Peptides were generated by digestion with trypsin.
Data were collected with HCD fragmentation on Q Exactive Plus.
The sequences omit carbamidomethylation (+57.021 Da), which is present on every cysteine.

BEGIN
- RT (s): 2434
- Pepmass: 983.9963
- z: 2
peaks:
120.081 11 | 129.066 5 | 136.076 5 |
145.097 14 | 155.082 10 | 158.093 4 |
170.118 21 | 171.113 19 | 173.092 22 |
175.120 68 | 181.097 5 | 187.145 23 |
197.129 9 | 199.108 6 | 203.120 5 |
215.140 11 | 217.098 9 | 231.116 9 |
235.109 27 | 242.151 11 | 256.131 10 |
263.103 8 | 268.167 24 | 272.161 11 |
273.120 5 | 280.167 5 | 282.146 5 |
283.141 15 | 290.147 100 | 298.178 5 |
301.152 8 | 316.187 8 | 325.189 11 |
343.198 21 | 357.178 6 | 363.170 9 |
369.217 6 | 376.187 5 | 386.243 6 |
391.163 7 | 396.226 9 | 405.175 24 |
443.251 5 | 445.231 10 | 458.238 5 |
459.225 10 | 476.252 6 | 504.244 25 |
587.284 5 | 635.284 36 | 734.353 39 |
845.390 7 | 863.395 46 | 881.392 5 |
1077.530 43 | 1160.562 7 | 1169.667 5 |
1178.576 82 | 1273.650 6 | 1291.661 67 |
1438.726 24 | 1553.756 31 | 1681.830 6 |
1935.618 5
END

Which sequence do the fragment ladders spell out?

Charge 2+ and m/z 983.9963 put the neutral mass of the precursor at 1965.978 Da.

Reading from the C-terminal end, the y series starts at water plus a proton (19.018):
y1 175.120: +156.102 = R
y2 290.147: +115.027 = D
y3 405.175: +115.028 = D
y4 504.244: +99.069 = V
y5 635.284: +131.040 = M
y6 734.353: +99.069 = V
y7 863.395: +129.042 = E
y ion 1077.530: +214.135 = maybe L/I + T; order not shown
y ion 1178.576: +101.046 = T
y ion 1291.661: +113.085 = L/I
y ion 1438.726: +147.065 = F
y ion 1553.756: +115.030 = D
y ion 1681.830: +128.074 = maybe Q, or A + G; order not shown
Step from the final y ion to the whole peptide (MH+): 285.16 = maybe E + R, or V + W; order not shown

Reading from the N-terminal end, the b series starts at a proton (1.007):
b2 173.092: +172.085 = maybe A + T; order not shown
b4 343.198: +170.106 = maybe A + V, or G + L/I; order not shown

Joining the ladders at b 173.092 and y 1681.830: 113.07 = L/I
Joining the ladders at b 343.198 and y 1681.830: 57.04 = G
Joining the ladders at b 343.198 and y 1553.756: 71.04 = A

Sequence with mass gaps: (172.085 Da)LGADFLT(214.135 Da)EVMVDDR. Mass does not tell L from I, so L stands for either.

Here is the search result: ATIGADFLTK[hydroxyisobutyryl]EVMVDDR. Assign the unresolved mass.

AT weighs 172.085, for the gap of 172.085.
K[hydroxyisobutyryl] weighs 214.132, for the gap of 214.135.
Peptide mass: 1965.972 Da (calculated).

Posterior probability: 90%
Interpreted peaks:
* 120.081 = F immonium
* 129.066 = internal GA
* 145.097 = a2
* 155.082 = b2-18
* 158.093 = y1-17
* 171.113 = internal IG
* 173.092 = b2
* 175.120 = y1
* 187.145 = internal TI-28
* 197.129 = internal TI-18
* 203.120 = internal VM-28
* 215.140 = internal TI
* 231.116 = internal VM
* 235.109 = internal DF-28
* 242.151 = internal IGA
* 263.103 = internal DF
* 268.167 = b3-18
* 272.161 = internal TIG
* 273.120 = y2-17
* 290.147 = y2
* 298.178 = internal TK[hydroxyisobutyryl]-18
* 316.187 = internal TK[hydroxyisobutyryl]
* 325.189 = b4-18
* 343.198 = b4
* 357.178 = internal IGAD
* 376.187 = internal DFL
* 391.163 = internal GADF
* 396.226 = b5-18
* 405.175 = y3
* 443.251 = internal K[hydroxyisobutyryl]EV
* 445.231 = internal TK[hydroxyisobutyryl]E
* 504.244 = y4
* 635.284 = y5
* 734.353 = y6
* 845.390 = y7-18
* 863.395 = y7
* 1077.530 = y8
* 1160.562 = y9-18
* 1178.576 = y9
* 1273.650 = y10-18
* 1291.661 = y10
* 1438.726 = y11
* 1553.756 = y12
* 1681.830 = y14